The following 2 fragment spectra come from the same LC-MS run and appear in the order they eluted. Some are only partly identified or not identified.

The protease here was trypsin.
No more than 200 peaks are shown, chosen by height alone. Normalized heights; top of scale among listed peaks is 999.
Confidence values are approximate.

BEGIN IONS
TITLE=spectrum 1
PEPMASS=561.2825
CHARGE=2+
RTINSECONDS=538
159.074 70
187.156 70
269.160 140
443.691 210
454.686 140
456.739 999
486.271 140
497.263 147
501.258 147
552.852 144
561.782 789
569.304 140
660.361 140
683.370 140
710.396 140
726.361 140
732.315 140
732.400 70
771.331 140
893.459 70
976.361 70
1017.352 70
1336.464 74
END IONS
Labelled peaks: none made
Potential peptides: unassigned

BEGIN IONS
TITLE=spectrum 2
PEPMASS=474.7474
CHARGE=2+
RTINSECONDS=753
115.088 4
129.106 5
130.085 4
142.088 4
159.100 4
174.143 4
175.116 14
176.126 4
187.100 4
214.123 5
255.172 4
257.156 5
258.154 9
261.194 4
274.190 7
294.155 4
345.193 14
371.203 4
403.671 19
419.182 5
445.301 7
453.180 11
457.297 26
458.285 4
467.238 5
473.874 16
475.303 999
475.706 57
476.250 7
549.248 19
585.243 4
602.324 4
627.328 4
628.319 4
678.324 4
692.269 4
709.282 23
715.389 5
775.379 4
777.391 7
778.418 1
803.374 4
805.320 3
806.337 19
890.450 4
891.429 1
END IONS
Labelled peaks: none made
Potential peptides: no peptide assigned